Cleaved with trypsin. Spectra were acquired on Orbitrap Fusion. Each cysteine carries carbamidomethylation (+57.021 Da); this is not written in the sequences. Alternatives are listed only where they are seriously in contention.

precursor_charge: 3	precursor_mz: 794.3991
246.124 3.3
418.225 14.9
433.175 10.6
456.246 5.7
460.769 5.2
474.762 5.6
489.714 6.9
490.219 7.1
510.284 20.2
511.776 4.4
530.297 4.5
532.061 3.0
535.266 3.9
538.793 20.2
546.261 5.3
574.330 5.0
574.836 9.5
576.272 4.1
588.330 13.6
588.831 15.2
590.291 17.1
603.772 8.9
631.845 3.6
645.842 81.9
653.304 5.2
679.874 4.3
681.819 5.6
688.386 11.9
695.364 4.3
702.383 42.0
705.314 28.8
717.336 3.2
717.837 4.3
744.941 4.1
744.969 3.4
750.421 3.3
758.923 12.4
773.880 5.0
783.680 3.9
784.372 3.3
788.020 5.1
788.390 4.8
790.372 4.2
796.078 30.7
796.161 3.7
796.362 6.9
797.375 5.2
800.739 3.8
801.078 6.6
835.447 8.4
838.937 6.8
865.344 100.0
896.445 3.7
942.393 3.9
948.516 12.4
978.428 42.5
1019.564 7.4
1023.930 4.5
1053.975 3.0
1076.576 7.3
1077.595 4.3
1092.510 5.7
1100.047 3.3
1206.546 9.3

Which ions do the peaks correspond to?
y5 at 590.291, y6 at 705.314, y7 at 865.344, y7^2 at 433.175, y8 at 978.428, y8^2 at 489.714, y9^2 at 546.261, y10 at 1206.546, y10^2 at 603.772, y11^2 at 653.304, y12^2 at 681.819, y13^2 at 717.336, y14^2 at 773.880, b7 at 835.447, b7^2 at 418.225, b8 at 948.516, b8^2 at 474.762, b9 at 1019.564, b9^2 at 510.284, b10 at 1076.576, b10^2 at 538.793, b11^2 at 588.330, b12^2 at 645.842, b13^2 at 702.383, b14^2 at 758.923, b15^2 at 838.937, b16^2 at 896.445, b14-NH3^2 at 750.421, parent-H2O^3 at 788.390, y8^2 iso1 at 490.219, b11^2 iso1 at 588.831, y13^2 iso1 at 717.837

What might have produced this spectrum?
1. ISLHQQQLAGVDIICDGEQTR (0.99)

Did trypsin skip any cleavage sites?
Zero missed sites.